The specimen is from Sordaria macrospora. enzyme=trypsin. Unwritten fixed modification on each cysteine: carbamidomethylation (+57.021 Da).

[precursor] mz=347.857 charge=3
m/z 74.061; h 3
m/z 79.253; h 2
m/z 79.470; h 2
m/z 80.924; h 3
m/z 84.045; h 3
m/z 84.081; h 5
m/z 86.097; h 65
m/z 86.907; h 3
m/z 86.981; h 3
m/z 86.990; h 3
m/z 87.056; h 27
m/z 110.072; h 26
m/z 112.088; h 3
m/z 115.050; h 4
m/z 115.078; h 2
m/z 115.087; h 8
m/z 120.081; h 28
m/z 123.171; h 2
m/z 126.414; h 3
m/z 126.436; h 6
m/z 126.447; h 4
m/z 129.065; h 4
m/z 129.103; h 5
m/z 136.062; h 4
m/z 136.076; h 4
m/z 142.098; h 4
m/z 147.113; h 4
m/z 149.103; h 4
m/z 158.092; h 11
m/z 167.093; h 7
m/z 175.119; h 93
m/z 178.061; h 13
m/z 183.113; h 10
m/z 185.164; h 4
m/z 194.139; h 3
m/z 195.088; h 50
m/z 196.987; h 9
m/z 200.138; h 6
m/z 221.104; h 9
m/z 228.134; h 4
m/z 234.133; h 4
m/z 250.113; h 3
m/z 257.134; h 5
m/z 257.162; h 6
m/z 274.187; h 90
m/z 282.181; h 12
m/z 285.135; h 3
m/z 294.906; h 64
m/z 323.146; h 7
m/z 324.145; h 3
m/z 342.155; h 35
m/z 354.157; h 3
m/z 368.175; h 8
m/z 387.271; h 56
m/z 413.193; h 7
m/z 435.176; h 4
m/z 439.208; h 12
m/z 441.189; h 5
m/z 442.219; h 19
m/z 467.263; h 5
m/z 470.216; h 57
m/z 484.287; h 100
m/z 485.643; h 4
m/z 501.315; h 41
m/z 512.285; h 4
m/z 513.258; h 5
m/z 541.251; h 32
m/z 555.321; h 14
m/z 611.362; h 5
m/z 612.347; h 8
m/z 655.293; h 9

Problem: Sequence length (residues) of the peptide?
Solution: The peptide has 10 residues.

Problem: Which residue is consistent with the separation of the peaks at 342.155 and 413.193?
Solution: Subtraction gives 71.038, which matches the residue mass of alanine (A) (71.037).

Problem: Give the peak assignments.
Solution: imm(L/I) at 86.097, imm(N) at 87.056, imm(H) at 110.072, imm(R-NH3) at 112.088, imm(F) at 120.081, internal-AG at 129.065, y1-NH3+ at 158.092, a2+ at 167.093, y1+ at 175.119, y3++ at 194.139, b2+ at 195.088, internal-NL-CO at 200.138, internal-NL at 228.134, y2-NH3+ at 257.162, y2+ at 274.187, internal-HF at 285.135, b3-H2O+ at 324.145, b3+ at 342.155, y3+ at 387.271, b4+ at 413.193, a5+ at 442.219, b5+ at 470.216, y4-NH3+ at 484.287, y4+ at 501.315, a6+ at 513.258, b6+ at 541.251, y5-NH3+ at 555.321, y6-NH3+ at 612.347, b7+ at 655.293

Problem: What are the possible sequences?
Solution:
1. GHFAGANLVR [confident, 99%]

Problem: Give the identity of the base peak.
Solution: m/z 484.287 represents y4-NH3+, namely the last 4 residues (NLVR), charge 1+ after loss of ammonia.

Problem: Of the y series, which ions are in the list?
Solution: y1, y2, y3 and y4.

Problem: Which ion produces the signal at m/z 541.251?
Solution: The peak at m/z 541.251 comes from b6+, that is, the first 6 residues (GHFAGA), charge 1+.